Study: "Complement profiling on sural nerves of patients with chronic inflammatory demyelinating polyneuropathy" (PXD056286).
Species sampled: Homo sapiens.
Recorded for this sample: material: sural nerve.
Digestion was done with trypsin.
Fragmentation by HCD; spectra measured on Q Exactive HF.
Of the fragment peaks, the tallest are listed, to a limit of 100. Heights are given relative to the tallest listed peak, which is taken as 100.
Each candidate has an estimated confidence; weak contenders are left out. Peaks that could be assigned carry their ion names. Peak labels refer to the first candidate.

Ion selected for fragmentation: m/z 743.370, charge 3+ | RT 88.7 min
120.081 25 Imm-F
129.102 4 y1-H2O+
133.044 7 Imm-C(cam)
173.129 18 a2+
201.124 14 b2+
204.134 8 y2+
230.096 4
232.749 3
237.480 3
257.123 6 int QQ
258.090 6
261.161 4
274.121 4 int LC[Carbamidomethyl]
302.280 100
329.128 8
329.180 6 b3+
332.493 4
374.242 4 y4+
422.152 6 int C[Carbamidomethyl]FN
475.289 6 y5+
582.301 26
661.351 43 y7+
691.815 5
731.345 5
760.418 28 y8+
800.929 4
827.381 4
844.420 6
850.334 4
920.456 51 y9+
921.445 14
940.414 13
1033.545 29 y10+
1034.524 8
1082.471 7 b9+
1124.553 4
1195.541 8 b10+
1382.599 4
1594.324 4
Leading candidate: SIQQGFC[Carbamidomethyl]FNILC[Carbamidomethyl]VGETGIGK (confidence 0.99)
Modifications: carbamidomethylation on C7 and carbamidomethylation on C12
Monoisotopic mass: 2227.0766 Da
Matched intensity: 54%
Bond coverage: 10 of 19
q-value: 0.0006
Protein match: Septin-10 (SEPTIN10, Q9P0V9)
Position in protein: 60-79
Organism: Homo sapiens